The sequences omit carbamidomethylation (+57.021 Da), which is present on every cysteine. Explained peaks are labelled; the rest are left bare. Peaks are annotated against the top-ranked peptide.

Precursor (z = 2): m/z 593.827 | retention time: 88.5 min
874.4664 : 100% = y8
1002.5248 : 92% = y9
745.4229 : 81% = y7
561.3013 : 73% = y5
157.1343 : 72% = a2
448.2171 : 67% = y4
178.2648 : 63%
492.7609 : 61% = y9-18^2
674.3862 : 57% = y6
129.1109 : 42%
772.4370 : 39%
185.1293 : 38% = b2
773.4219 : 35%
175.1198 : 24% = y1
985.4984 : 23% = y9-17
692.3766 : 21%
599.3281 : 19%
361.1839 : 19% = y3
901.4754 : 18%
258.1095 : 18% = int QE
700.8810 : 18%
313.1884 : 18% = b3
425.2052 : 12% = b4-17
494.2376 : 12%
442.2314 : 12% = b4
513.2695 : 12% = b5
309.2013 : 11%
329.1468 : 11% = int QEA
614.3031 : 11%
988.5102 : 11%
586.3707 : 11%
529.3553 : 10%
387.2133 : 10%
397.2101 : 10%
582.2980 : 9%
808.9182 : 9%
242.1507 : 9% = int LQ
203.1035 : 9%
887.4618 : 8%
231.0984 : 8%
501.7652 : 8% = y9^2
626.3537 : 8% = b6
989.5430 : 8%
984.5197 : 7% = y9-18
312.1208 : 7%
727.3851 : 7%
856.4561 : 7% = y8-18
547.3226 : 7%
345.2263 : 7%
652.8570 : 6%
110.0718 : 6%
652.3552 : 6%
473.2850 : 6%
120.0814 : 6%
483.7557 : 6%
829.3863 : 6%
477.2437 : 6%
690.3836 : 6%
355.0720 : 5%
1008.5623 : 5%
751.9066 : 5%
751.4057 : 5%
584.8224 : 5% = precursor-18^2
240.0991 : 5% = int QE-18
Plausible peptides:
* ALQEALLSGER - high
Modifications: none
Monoisotopic mass: 1185.6354 Da
Explained intensity: 63%
Protein match: Plasmid partitioning protein RepBe (repBe, Q2JZZ1)
Taxon: Rhizobium etli
Measured neutral mass: 1185.639 Da
Probable co-eluting peptide: HADVAVVVTNPEVSSVR [z=3] - 494.2376 b5, 547.3226 y5, 692.3766 b7, 773.4219 y7, 887.4618 y8, 988.5102 y9

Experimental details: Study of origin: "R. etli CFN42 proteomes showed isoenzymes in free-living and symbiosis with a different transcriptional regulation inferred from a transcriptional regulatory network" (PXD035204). Sample species: Rhizobium etli CFN 42. The sample: strain: CFN42; material: bacteroids from root nodules; setting: symbiosis with Phaseolus vulgaris; time: 18 days post-inoculation. Proteolysis: trypsin. Spectra were recorded on LTQ using HCD fragmentation.